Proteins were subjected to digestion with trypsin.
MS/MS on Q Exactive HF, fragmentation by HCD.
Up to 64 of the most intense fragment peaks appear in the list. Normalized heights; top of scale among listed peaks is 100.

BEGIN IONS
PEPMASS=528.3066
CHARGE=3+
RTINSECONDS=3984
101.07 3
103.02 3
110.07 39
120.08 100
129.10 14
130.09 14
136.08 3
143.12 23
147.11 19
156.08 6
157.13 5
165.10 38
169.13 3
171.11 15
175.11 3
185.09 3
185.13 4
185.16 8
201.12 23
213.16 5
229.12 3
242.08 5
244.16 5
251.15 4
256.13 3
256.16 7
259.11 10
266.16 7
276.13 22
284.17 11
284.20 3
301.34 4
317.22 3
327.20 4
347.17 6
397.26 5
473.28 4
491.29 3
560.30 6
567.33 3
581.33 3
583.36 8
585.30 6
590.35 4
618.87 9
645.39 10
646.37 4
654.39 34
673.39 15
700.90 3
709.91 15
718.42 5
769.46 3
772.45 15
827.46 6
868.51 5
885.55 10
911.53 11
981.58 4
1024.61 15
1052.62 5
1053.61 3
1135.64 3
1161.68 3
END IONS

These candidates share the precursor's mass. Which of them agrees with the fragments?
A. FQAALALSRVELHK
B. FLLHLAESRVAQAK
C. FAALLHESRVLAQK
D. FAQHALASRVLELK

Choose A, FQAALALSRVELHK. Tally of matched b and y ions: 13 for A, 2 for B, 2 for C and 4 for D.

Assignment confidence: 99%
Labelled peaks: {"y1": 147.11, "y2": 284.17, "y3": 397.26, "y7": 868.51, "y8": 981.58, "y8(2+)": 491.29, "y9": 1052.62, "y10(2+)": 583.36, "y11(2+)": 618.87, "y12(2+)": 654.39, "y13(2+)": 718.42, "b2": 276.13, "b3": 347.17, "y1-H2O": 129.10, "y1-NH3": 130.09, "y2-H2O": 266.16, "y12-H2O(2+)": 645.39, "b2-NH3": 259.11, "b6-NH3": 585.30, "internal AL-CO": 157.13, "internal AL": 185.13, "internal LS": 201.12, "internal VE": 229.12, "internal LH": 251.15, "internal AAL": 256.16, "internal AALA": 327.20, "imm Q": 101.07, "imm H": 110.07, "imm F": 120.08}
Apparently also in the isolation window: AVIVLNEGIK, charge 2, m/z 528.33; its peaks: b2 171.11, b3 284.20, y3 317.22, y5 560.30, y6 673.39, y7 772.45